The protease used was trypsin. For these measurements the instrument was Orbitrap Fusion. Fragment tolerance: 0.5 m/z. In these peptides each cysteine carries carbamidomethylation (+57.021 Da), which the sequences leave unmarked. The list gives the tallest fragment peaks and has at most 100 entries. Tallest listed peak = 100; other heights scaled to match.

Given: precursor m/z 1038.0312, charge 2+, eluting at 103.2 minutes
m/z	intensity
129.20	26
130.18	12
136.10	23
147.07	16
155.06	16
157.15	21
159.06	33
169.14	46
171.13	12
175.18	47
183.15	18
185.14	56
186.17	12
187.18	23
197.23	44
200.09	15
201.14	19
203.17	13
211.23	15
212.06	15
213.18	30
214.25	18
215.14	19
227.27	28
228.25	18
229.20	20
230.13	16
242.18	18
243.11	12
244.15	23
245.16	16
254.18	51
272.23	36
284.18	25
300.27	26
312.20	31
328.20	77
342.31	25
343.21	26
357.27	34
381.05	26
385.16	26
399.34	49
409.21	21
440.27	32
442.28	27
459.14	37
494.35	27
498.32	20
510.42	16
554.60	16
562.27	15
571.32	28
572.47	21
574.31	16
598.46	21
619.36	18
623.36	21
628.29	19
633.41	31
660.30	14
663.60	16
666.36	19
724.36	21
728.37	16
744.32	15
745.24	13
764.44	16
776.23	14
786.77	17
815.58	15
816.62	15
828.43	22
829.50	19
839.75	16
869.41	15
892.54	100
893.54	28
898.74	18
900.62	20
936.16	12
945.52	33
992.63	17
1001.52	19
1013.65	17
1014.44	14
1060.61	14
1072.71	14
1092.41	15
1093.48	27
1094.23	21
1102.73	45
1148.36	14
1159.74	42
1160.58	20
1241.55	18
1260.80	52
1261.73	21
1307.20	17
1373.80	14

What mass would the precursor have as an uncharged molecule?
Multiplying (m/z − 1.00728) by 2 gives a neutral mass of 2074.048 Da.

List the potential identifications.
* GADPVMMLTGPIPATEYALK: very high, 99%

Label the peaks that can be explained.
| m/z | ion |
|---|---|
| 147.07 | y1 |
| 494.35 | y4 |
| 623.36 | y5 |
| 724.36 | y6 |
| 892.54 | y8 |
| 1102.73 | y10 |
| 1159.74 | y11 |
| 1260.80 | y12 |
| 1373.80 | y13 |
| 244.15 | b3 |
| 440.27 | b5 |
| 571.32 | b6 |
| 815.58 | b8 |
| 129.20 | b2 or y1-H2O |
| 136.10 | immonium Y |
| 893.54 | y8 isotope |
| 1160.58 | y11 isotope |
| 1261.73 | y12 isotope |

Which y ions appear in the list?
y1, y4, y5, y6, y8, y10, y11, y12 and y13.

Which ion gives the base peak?
The ion y8 gives the peak at m/z 892.54; it corresponds to the last 8 residues (PATEYALK), charge 1+.

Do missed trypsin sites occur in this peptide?
No.

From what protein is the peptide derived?
Acetyl-CoA acetyltransferase (MSMEG_6008, A0R4Z5), residues 272 to 291.